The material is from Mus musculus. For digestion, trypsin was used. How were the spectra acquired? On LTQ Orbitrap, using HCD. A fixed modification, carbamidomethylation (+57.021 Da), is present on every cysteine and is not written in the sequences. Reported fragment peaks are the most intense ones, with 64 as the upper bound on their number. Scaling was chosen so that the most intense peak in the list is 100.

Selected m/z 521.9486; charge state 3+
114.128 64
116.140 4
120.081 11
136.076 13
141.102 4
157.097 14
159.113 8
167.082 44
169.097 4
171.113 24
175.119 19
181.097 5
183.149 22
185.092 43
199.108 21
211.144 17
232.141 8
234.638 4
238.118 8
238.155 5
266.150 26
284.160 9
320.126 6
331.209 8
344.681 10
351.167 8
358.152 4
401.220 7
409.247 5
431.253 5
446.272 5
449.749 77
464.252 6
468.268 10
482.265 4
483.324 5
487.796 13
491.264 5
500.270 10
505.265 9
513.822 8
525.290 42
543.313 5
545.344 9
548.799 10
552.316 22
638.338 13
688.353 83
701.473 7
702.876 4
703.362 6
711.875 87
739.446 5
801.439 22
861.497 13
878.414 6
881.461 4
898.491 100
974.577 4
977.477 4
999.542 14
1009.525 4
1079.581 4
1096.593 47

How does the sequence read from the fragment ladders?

The 3+ precursor at m/z 521.9486 corresponds to a neutral mass of 1562.824 Da.

y ladder as read from the C-terminus, with water plus a proton (19.018) as the base:
y1 175.119: +156.101 = R
y2 232.141: +57.022 = G
y3 331.209: +99.068 = V
y4 468.268: +137.059 = H
y5 525.290: +57.022 = G
y6 688.353: +163.063 = Y
y7 801.439: +113.086 = L/I
y8 898.491: +97.052 = P
y9 999.542: +101.051 = T
y10 1096.593: +97.051 = P
Mass difference, last y ion to MH+: 467.24 = residues not identified by this step

Putting the steps together: (467.24 Da)PTPLYGHVGR. This is not a full sequence. I and L are not distinguished.

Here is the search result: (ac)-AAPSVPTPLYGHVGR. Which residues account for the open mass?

467.24 Da is (ac)-AAPSV, whose residues add up to 467.238.
The whole peptide comes to 1562.821 Da, against 1562.824 measured.

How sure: very strong
Annotation:
175.119 → y_1
232.141 → y_2
331.209 → y_3
468.268 → y_4
234.638 → y_4++
525.290 → y_5
688.353 → y_6
344.681 → y_6++
801.439 → y_7
401.220 → y_7++
898.491 → y_8
449.749 → y_8++
999.542 → y_9
500.270 → y_9++
1096.593 → y_10
548.799 → y_10++
185.092 → b_2
881.461 → y_8-NH3
491.264 → y_9-H2O++
167.082 → b_2-H2O
351.167 → b_4-H2O
157.097 → a_2
141.102 → int AP-CO
169.097 → int AP
171.113 → int PT-CO
181.097 → int PT-H2O
183.149 → int PL-CO
199.108 → int PT
211.144 → int PL
266.150 → int PSV-H2O
284.160 → int PSV
358.152 → int YGH
409.247 → int PTPL
482.265 → int PSVPT
136.076 → Y immonium